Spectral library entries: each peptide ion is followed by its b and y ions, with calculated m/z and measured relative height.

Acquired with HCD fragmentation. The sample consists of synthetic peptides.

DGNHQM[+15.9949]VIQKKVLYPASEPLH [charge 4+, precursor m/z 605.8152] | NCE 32
	156.077	100.00 <y1>
	173.056	2.00 <b2>
	183.610	1.00 <y3²⁺>
	269.161	7.00 <y2>
	350.129	24.00 <b6²⁺>
	366.214	89.99 <y3>
	375.693	100.00 <y7²⁺>
	399.664	17.00 <b7²⁺>
	424.158	8.00 <b4>
	456.206	3.00 <b8²⁺>
	457.224	9.00 <y8²⁺>
	495.256	6.00 <y4>
	520.235	1.00 <b9²⁺>
	552.216	13.00 <b5>
	557.628	3.00 <b14³⁺>
	582.288	62.99 <y5>
	589.979	2.00 <b15³⁺>
	613.658	2.00 <b16³⁺>
	648.330	7.00 <b11²⁺>
	653.325	46.00 <y6>
	666.368	1.00 <y17³⁺>
	691.396	1.00 <y12²⁺>
	697.864	9.00 <b12²⁺>
	699.252	21.00 <b6>
	750.378	73.00 <y7>
	754.406	15.00 <b13²⁺>
	755.425	5.00 <y13²⁺>
	798.320	33.01 <b7>
	835.938	29.00 <b14²⁺>
	911.404	10.00 <b8>
	913.441	3.00 <y8>
	919.983	3.00 <b16²⁺>
	1028.020	2.00 <b18²⁺>
	1039.463	5.00 <b9>
	1167.557	1.00 <b10>

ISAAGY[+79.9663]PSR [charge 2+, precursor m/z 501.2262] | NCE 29
	175.119	6.00 <y1>
	201.123	29.00 <b2>
	272.160	12.00 <b3>
	330.131	14.00 <y5²⁺>
	343.198	4.00 <b4>
	359.204	27.00 <y3>
	365.650	32.01 <y6²⁺>
	401.168	18.99 <y7²⁺>
	444.684	9.00 <y8²⁺>
	602.233	10.00 <y4>
	643.249	1.00 <b6>
	659.255	100.00 <y5>
	730.292	79.00 <y6>
	801.329	99.02 <y7>
	888.361	98.00 <y8>

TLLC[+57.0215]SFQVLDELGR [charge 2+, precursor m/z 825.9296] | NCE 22
	175.119	5.40 <y1>
	215.139	47.29 <b2>
	232.140	27.03 <y2>
	328.223	27.03 <b3>
	345.224	13.51 <y3>
	474.267	14.87 <y4>
	488.254	17.57 <b4>
	582.306	6.76 <y10²⁺>
	589.294	36.47 <y5>
	662.322	27.03 <y11²⁺>
	702.378	43.24 <y6>
	718.864	100.00 <y12²⁺>
	722.354	12.16 <b6>
	801.446	33.79 <y7>
	850.413	6.76 <b7>
	929.505	39.18 <y8>
	949.481	17.57 <b8>
	1062.565	14.87 <b9>
	1076.573	31.08 <y9>
	1163.605	59.47 <y10>
	1177.592	6.76 <b10>
	1306.635	14.87 <b11>
	1323.636	60.79 <y11>
	1419.719	12.16 <b12>
	1436.720	20.28 <y12>

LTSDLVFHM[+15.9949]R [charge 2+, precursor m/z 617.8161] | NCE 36
	175.119	38.45 <y1>
	215.139	75.00 <b2>
	322.154	23.07 <y2>
	353.179	19.23 <y5²⁺>
	409.721	11.54 <y6²⁺>
	417.198	55.76 <b4>
	459.213	48.07 <y3>
	467.234	7.69 <y7²⁺>
	510.750	17.31 <y8²⁺>
	530.282	7.69 <b5>
	561.274	13.46 <y9²⁺>
	606.282	100.00 <y4>
	705.350	69.24 <y5>
	818.434	28.86 <y6>
	933.461	21.15 <y7>
	1020.493	42.31 <y8>
	1121.541	11.54 <y9>

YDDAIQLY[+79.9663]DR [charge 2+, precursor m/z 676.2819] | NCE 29
	175.119	25.00 <y1>
	279.098	48.00 <b2>
	394.124	93.99 <b3>
	465.162	83.98 <b4>
	533.176	52.00 <y3>
	578.246	13.00 <b5>
	646.260	99.02 <y4>
	706.304	9.00 <b6>
	774.318	70.02 <y5>
	887.402	100.00 <y6>
	958.439	41.99 <y7>
	1073.466	64.99 <y8>
	1188.493	37.01 <y9>

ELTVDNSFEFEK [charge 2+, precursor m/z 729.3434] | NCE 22
	147.113	16.00 <y1>
	243.134	52.00 <b2>
	276.155	17.00 <y2>
	344.182	31.01 <b3>
	423.224	30.00 <y3>
	443.250	7.00 <b4>
	552.266	15.00 <y4>
	557.756	10.00 <y9²⁺>
	558.277	9.00 <b5>
	608.280	46.00 <y10²⁺>
	664.822	5.00 <y11²⁺>
	672.320	1.00 <b6>
	699.335	15.00 <y5>
	759.352	1.00 <b7>
	786.367	18.99 <y6>
	900.410	27.00 <y7>
	1015.437	100.00 <y8>
	1035.463	2.00 <b9>
	1114.505	32.01 <y9>
	1215.553	43.99 <y10>
	1311.574	1.00 <b11>

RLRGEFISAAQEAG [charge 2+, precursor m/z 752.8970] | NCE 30
	147.076	3.00 <y2>
	276.119	3.00 <y3>
	404.178	3.00 <y4>
	426.294	6.00 <b3>
	480.275	5.00 <b8²⁺>
	515.793	9.00 <b9²⁺>
	551.312	14.00 <b10²⁺>
	612.358	5.00 <b5>
	615.341	33.01 <b11²⁺>
	679.862	100.00 <b12²⁺>
	715.381	28.00 <b13²⁺>

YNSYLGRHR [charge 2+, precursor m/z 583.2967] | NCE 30
	175.119	100.00 <y1>
	278.114	23.00 <b2>
	312.178	16.00 <y2>
	319.696	5.00 <y5²⁺>
	365.146	16.00 <b3>
	401.228	4.00 <y6²⁺>
	444.744	6.00 <y7²⁺>
	496.241	5.00 <b8²⁺>
	501.765	9.00 <y8²⁺>
	525.300	6.00 <y4>
	854.416	26.00 <b7>
	888.480	6.00 <y7>
	991.474	56.01 <b8>

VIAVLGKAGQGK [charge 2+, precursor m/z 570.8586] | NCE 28
	147.113	5.00 <y1>
	204.134	8.00 <y2>
	213.160	56.01 <b2>
	284.197	75.98 <b3>
	332.193	1.00 <y3>
	379.730	12.00 <y8²⁺>
	383.265	40.99 <b4>
	389.214	7.00 <y4>
	429.264	23.00 <y9²⁺>
	460.251	14.00 <y5>
	464.782	100.00 <y10²⁺>
	496.349	10.00 <b5>
	521.324	26.00 <y11²⁺>
	553.371	2.00 <b6>
	588.346	9.00 <y6>
	645.368	87.99 <y7>
	752.503	3.00 <b8>
	758.452	77.98 <y8>
	857.520	25.00 <y9>
	928.557	77.00 <y10>
	937.583	3.00 <b10>
	1041.641	2.00 <y11>